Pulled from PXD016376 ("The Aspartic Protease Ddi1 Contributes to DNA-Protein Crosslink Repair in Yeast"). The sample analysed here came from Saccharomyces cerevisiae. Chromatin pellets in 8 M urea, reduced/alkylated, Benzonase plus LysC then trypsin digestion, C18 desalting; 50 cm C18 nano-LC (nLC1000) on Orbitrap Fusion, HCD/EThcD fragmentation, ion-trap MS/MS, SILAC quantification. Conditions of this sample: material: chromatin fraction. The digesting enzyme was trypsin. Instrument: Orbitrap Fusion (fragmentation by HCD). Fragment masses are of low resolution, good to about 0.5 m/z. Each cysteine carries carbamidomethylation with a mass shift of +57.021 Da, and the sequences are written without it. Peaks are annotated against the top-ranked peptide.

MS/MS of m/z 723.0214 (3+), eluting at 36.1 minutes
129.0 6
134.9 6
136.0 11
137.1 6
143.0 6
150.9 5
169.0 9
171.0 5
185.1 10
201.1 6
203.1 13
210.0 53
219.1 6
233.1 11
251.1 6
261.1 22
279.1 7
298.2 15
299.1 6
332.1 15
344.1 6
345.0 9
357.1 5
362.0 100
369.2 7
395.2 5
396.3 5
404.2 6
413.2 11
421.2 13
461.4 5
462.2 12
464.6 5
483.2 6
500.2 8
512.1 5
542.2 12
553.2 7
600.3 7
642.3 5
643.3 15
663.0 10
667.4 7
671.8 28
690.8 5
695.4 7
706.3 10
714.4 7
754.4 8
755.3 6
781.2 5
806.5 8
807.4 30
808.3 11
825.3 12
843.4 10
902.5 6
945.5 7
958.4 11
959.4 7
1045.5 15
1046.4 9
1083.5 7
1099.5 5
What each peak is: 413.2 is y(3) +EEK[Label:13C(6)15N(2)], 542.2 is y(4) +E, 643.3 is y(5) +T, 843.4 is y(7) +SI, 958.4 is y(8) +D, 1045.5 is y(9) +S, 671.8 is y(12)^2 +PAE, 667.4 is b(6), 754.4 is b(7) +S, 825.3 is b(8) +A, 706.3 is b(14)^2, 395.2 is y(3)-H2O, 663.0 is b(13)^2 or y(12)-H2O^2, 807.4 is y(15)^2 or b(8)-H2O, 959.4 is y(8) 13C, 1046.4 is y(9) 13C
Plausible peptides: {"TLHTTLSAPAESDSITEEEK[Label:13C(6)15N(2)]": "99%"}
Molecular formula: C84[13C]6H147N21[15N]2O38
Monoisotopic mass: 2166.0419 Da
Intensity explained: 28%
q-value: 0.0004
Protein match: Glycerophosphocholine phosphodiesterase GDE1 (GDE1, Q02979)
Residues: 381-400
Residues whose order the peaks leave open: T1-L6, P9-E11, E18-K20